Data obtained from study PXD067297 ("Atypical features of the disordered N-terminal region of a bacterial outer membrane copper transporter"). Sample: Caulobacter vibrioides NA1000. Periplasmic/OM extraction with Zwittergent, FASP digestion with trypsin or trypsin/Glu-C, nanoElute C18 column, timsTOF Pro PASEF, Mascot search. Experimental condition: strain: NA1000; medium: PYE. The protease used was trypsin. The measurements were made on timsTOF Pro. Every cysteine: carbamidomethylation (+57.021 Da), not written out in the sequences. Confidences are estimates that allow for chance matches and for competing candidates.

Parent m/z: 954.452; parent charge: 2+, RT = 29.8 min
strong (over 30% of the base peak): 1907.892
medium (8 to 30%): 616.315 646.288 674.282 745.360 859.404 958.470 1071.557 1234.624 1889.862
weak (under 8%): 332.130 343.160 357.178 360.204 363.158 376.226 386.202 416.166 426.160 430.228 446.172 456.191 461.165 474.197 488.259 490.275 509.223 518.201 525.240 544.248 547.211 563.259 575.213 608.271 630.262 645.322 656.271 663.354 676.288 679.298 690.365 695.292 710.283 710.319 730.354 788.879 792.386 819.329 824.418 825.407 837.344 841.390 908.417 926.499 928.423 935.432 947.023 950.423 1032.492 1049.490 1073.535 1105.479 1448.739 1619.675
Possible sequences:
#1 MEAEGGVYLVNEQQNAR | confident, 99%
PTMs: none
Elemental formula: C79H126N24O29S
Explained intensity: 76%
Bonds covered: 13 of 16
Protein's organism: Caulobacter vibrioides
What each peak is:
1907.89: precursor
859.40: y7
674.28: b7
646.29: a7
1234.62: y10
958.47: y8
745.36: y6
616.32: y5
1071.56: y9
656.27: b7-H2O
837.34: b8
1049.49: b10
950.42: b9
575.21: b6
332.13: b3
518.20: b5
788.88: y14^2
461.17: b4
819.33: b8-H2O
488.26: y4
376.23: internal-VYL
841.39: y7-H2O
343.16: internal-VNE
360.20: y3
824.42: y15^2